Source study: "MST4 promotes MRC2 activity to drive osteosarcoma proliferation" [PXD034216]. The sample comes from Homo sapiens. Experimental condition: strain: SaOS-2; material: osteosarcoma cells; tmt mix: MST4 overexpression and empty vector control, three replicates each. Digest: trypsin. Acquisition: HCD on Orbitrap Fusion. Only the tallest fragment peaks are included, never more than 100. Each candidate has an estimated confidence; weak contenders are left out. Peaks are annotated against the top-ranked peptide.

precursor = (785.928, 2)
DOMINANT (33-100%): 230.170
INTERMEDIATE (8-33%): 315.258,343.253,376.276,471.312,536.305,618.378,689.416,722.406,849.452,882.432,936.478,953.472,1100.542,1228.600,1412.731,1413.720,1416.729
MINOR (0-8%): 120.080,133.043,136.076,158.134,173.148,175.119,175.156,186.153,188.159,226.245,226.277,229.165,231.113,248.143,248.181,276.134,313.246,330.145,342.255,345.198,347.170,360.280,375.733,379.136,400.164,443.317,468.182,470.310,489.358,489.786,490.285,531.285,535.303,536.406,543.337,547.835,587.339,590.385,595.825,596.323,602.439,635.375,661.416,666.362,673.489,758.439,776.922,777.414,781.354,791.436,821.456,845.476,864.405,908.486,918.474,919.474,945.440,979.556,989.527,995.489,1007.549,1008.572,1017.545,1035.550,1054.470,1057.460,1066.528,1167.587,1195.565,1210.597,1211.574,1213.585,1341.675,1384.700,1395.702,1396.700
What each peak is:
376.276  y1
536.305  y2
635.375  y3
722.406  y4
882.432  y5
953.472  y6
1100.542  y7
1228.600  y8
343.253  b1
471.312  b2
618.378  b3
689.416  b4
849.452  b5
936.478  b6
1035.550  b7
1195.565  b8
1210.597  y8-H2O
1211.574  y8-NH3
918.474  b6-H2O
1017.545  b7-H2O
315.258  a1
443.317  a2
590.385  a3
821.456  a5
908.486  a6
1007.549  a7
1167.587  a8
776.922  precursor-H2O++
777.414  precursor-NH3++
276.134  int QF
347.170  int QFA
120.080  imm. F
133.043  imm. C(cam)
230.170  intact tag
919.474  b6-H2O isotope
Match: [+229.1629]-IQFAC[+57.0215]SVC[+57.0215]K[+229.1629] 99%
Mods: a TMT 6/10/11-plex tag on the N-terminus, carbamidomethylation on C5, carbamidomethylation on C8 and a TMT 6/10/11-plex tag on K9
Chemical formula: C63[13C]8H117N15[15N]2O18S2
Explained intensity: 71%
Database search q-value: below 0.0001
Source protein: A-kinase anchor protein 8 (AKAP8, O43823)
Position in protein: 388-396
Neutral mass: 1569.841 Da
Stretches of unproven order: none